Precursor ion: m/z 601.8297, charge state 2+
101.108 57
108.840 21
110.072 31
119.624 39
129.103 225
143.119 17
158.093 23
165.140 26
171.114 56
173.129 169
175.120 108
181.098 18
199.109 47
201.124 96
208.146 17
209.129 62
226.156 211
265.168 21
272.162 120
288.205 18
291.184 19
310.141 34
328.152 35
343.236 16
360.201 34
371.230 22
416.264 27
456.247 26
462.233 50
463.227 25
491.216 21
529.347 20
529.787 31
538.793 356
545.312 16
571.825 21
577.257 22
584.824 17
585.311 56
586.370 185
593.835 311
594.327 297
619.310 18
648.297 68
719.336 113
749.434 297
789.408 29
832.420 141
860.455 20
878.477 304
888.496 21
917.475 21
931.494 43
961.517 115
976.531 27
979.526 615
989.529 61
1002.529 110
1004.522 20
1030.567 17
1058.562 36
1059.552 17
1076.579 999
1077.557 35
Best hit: TVAVLAADTGER
Reliability: 99%
Competing matches: nothing close
Calculated mass: 1201.6303 Da
Intensity explained: 18%
Fragment ions: 173.13 is a2, 832.42 is y8, 272.16 is b3, 719.34 is y7, 1002.53 is y10, 175.12 is y1, 201.12 is b2, 648.30 is y6, 462.23 is y4, 931.49 is y9, 158.09 is y1-NH3, 577.26 is y5, 371.23 is b4, 343.24 is a4

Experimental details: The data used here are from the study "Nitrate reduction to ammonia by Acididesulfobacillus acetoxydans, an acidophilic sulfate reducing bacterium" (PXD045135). The material is from Acididesulfobacillus acetoxydans. Recorded for this sample: strain: DSM 29876; material: cells; medium: anoxic basal medium with glycerol and yeast extract; time: mid-exponential phase; treatment: nitrate as electron acceptor (20 mM nitrate). Digestion enzyme: trypsin. How were the spectra acquired? On Orbitrap Exploris 480, using HCD.